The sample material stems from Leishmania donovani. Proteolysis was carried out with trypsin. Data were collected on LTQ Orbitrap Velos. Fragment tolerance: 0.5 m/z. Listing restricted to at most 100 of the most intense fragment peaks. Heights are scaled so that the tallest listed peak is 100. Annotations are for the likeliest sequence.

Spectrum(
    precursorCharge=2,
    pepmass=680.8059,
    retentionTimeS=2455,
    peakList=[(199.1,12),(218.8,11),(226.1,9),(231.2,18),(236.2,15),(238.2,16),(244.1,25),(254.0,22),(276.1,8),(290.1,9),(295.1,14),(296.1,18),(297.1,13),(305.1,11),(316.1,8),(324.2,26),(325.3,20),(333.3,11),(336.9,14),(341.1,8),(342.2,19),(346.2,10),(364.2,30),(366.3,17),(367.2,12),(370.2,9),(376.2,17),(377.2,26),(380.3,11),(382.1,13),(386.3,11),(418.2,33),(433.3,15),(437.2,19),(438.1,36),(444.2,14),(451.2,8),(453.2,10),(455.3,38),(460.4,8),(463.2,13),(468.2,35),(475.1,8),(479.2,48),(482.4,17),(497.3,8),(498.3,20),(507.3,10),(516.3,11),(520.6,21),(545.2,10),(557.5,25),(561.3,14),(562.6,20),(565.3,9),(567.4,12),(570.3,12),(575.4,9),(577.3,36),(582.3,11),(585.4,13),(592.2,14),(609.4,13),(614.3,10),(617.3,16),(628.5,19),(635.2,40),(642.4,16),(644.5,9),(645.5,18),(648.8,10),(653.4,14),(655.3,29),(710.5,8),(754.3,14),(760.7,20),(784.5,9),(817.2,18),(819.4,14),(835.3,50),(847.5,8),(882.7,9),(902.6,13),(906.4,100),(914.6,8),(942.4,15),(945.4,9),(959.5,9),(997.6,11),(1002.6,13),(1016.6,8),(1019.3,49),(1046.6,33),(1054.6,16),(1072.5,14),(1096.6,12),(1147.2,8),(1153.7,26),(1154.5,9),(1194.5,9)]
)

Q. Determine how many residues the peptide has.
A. Number of residues: 13.

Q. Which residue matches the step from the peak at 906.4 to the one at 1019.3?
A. Here the gap is 112.9, a match for leucine or isoleucine (L/I) with its residue mass of 113.1.

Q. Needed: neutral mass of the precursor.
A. Take the m/z, subtract 1.00728, multiply what remains by 2, and you get 1359.597 Da.

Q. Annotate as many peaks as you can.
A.
m/z 290.1: y2+ +DR
m/z 577.3: y5+ +DDG
m/z 835.3: y7+ +EE
m/z 418.2: y7++
m/z 906.4: y8+ +A
m/z 1019.3: y9+ +L
m/z 645.5: y12++ +AAQ
m/z 342.2: b4+
m/z 455.3: b5+ +L
m/z 655.3: b7+ +AE
m/z 784.5: b8+ +E
m/z 324.2: b4-H2O+
m/z 437.2: b5-H2O+
m/z 438.1: b5-NH3+

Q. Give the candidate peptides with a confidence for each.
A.
1. AAAQLAEEDDGDR - 0.99

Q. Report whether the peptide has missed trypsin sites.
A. None present.